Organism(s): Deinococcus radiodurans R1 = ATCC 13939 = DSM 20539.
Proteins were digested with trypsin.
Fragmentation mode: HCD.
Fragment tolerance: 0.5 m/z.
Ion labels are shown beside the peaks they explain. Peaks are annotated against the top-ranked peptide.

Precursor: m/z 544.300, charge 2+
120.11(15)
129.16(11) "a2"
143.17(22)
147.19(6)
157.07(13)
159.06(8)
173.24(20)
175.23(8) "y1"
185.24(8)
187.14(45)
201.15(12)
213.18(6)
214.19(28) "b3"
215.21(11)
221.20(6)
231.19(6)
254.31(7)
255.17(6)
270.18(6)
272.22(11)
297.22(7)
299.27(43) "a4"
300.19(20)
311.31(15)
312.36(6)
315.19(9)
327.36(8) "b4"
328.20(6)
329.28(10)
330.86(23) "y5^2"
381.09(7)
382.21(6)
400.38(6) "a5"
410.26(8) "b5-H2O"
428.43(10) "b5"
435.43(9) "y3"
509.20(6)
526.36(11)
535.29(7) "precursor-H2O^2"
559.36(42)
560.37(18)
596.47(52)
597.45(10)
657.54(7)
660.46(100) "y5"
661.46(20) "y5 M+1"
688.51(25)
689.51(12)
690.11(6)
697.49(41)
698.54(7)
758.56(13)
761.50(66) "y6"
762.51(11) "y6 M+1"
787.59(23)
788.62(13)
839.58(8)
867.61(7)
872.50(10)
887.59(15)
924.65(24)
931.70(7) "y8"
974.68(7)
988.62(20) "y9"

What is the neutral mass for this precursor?
That works out to 1086.585 Da: (m/z − 1.00728) × 2.

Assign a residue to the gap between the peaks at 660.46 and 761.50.
Spacing 101.04 -> threonine (T), residue mass 101.05.

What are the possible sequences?
VGGITPQIM[Oxidation]R (almost certain, 99%)